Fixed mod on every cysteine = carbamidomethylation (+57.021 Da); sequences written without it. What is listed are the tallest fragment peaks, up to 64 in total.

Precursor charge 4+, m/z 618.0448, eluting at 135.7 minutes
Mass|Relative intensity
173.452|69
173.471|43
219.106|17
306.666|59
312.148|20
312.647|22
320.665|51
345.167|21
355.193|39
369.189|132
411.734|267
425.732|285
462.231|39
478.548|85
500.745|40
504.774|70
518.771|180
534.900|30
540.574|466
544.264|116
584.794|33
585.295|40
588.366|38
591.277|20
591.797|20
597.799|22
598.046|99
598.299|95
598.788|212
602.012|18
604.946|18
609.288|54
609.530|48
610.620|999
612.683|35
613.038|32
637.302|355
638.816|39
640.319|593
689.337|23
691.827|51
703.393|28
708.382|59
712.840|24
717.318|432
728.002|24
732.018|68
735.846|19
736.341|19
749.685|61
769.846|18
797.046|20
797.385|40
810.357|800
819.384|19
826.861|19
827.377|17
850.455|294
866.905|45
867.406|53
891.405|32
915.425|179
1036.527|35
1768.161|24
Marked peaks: y6 588.366 | y7 +N[Deamidated] 703.393 | y9(2+) +CH 500.745 | y10(2+) +S 544.264 | y11(2+) +W 637.302 | y12(2+) +C 717.318 | y12(3+) 478.548 | y13(2+) +W 810.357 | y13(3+) 540.574 | y14(2+) +I 866.905 | y15(2+) +P 915.425 | y15(3+) 610.620 | y19(3+) 732.018 | b6 640.319 | b6(2+) 320.665 | b7(2+) +P 369.189 | b8 +I 850.455 | b8(2+) 425.732 | b9 +W 1036.527 | b9(2+) 518.771 | b10(2+) +C 598.788 | b11(2+) +W 691.827 | b6-NH3(2+) 312.148 | y14(2+) 13C 867.406
Match: FQGHGIPIWCWSCHN[Deamidated]GSALLK, 95%
Formula: C112H161N31O29S2; Matched intensity: 77%; Backbone bonds with an ion: 10 of 20; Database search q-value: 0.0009; Source protein: Myotubularin-related protein 12 (Mtmr12, Q80TA6); Protein's organism: Mus musculus; Order not fixed by the main ion series: F1-Q2, G3-I6, C13-H14, G16-K21

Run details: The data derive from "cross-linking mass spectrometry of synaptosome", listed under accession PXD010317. The analysed material came from Mus musculus. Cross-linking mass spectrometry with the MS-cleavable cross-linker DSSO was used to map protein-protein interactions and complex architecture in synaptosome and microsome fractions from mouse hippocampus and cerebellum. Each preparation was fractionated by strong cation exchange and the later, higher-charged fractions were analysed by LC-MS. Sample conditions: run type: fraction series; strain: C57BL/6; material: hippocampus; extract: synaptosome fraction; treatment: DSSO cross-linking; fraction: SCX fraction 19. Proteolysis was carried out with trypsin. Fragmentation was carried out by CID, with LTQ Orbitrap Elite as the instrument.